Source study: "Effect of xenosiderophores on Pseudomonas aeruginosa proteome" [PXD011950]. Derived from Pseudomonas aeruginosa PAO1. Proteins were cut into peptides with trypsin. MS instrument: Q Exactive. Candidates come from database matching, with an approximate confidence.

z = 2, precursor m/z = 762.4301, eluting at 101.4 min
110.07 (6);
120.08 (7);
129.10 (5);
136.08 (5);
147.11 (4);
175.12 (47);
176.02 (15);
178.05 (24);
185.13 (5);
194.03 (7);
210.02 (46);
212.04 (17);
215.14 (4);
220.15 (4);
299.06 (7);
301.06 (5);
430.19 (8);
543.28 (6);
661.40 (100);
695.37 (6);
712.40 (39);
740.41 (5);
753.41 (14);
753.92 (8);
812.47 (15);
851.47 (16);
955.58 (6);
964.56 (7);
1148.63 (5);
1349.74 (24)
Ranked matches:
#1 SDLNLLRPPLTER | fairly confident
Modified residues: none | Elemental formula: C66H114N20O21 | Mass error: -0.7 ppm | Cleavages seen: 5 of 12 | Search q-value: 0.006 | Species: Pseudomonas aeruginosa | Observed mass: 1522.846 Da | Order taken from the database: S1-D2, L3-N4, L6-R7, P8-E12
Fragment assignments:
110.07 (6) "unassigned";
120.08 (7) "unassigned";
129.10 (5) "unassigned";
136.08 (5) "unassigned";
147.11 (4) "unassigned";
175.12 (47) "y1";
176.02 (15) "unassigned";
178.05 (24) "unassigned";
185.13 (5) "unassigned";
194.03 (7) "unassigned";
210.02 (46) "unassigned";
212.04 (17) "unassigned";
215.14 (4) "internal LT";
220.15 (4) "unassigned";
299.06 (7) "unassigned";
301.06 (5) "unassigned";
430.19 (8) "b4";
543.28 (6) "b5";
661.40 (100) "y11++";
695.37 (6) "y6-NH3";
712.40 (39) "y6";
740.41 (5) "unassigned";
753.41 (14) "unassigned";
753.92 (8) "precursor-NH3++";
812.47 (15) "b7";
851.47 (16) "y7-NH3";
955.58 (6) "unassigned";
964.56 (7) "unassigned";
1148.63 (5) "unassigned";
1349.74 (24) "b12"